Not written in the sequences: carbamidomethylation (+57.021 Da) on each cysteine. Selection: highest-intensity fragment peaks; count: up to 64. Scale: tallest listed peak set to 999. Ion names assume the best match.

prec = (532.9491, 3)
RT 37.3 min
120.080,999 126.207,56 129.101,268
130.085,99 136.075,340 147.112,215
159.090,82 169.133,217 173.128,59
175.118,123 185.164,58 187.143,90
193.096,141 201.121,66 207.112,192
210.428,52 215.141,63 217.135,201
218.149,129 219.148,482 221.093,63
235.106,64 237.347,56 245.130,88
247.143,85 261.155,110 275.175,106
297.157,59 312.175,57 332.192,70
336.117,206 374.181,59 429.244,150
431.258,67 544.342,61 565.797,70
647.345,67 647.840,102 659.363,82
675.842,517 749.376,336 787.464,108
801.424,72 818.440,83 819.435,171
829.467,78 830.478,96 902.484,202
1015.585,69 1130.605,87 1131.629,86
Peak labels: 147.112 y1 | 218.149 y2 | 332.192 y3 | 431.258 y4 | 544.342 y5 | 659.363 y6 | 787.464 y7 | 902.484 y8 | 1015.585 y9 | 1130.605 y10 | 565.797 y10²⁺ | 647.345 y11²⁺ | 675.842 y12²⁺ | 749.376 y13²⁺ | 247.143 b2 | 129.101 y1-H2O | 130.085 y1-NH3 | 201.121 y2-NH3 | 219.148 a2 | 193.096 internal-GY-CO | 221.093 internal-GY | 336.117 internal-GYD | 120.080 imm(F) | 136.075 imm(Y)
Possible peptides:
1. VFGYDIDKDIVNAK	high, 99%
Modified residues: none | Formula: C73H113N17O23 | Theoretical neutral mass: 1595.8195 Da | Intensity explained: 65% | Bond coverage: 13 of 13 | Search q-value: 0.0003 | Precursor neutral mass: 1595.825 Da

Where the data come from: Digested with trypsin. The mass spectrometer used was Orbitrap Exploris 480, with HCD as the fragmentation method.